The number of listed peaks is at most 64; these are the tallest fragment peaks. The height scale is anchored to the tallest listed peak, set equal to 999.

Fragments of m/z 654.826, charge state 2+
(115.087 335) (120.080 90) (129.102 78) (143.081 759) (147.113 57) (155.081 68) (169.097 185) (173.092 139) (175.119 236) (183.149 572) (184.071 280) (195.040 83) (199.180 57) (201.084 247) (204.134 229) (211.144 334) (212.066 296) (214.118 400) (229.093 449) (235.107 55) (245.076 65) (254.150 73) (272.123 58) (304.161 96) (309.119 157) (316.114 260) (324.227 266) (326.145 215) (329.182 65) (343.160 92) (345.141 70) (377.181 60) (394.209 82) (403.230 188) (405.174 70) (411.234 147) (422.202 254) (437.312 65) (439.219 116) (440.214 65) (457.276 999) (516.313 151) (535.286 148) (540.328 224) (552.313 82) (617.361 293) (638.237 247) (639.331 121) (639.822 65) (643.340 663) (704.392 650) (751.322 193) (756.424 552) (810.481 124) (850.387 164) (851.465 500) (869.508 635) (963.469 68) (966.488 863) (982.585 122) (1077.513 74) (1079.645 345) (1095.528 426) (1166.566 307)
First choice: AAAEDFSTIVER
Match probability: 0.99
Modifications: none
Molecular formula: C56H89N15O21
Share of listed intensity explained: 37%
Cleavages seen: 10 of 11
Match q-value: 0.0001
Order taken from the database: none
What each peak is: 115.087: a2 | 120.080: Imm-F | 143.081: b2 | 175.119: y1 | 214.118: b3 | 272.123: internal AAE | 304.161: y2 | 316.114: internal AED | 343.160: b4 | 403.230: y3 | 516.313: y4 | 617.361: y5 | 704.392: y6 | 851.465: y7 | 966.488: y8 | 1077.513: y9-H2O | 1095.528: y9 | 1166.566: y10

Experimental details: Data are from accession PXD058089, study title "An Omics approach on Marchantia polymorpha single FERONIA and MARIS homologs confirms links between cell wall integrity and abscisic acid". The sample derives from Marchantia polymorpha. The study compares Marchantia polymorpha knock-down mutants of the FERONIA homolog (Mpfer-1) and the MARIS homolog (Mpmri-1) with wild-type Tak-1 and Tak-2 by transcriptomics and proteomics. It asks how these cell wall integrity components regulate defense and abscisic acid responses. Conditions of this sample: run type: fraction series; material: thallus with rhizoids; pooled conditions: Tak-1, Tak-2, Mpfer-1, Mpmri-1; extract: strong cation exchange fractionation; fraction: SCX fraction 5. Enzyme: trypsin. The spectra come from Q Exactive Plus, and fragmentation was by HCD.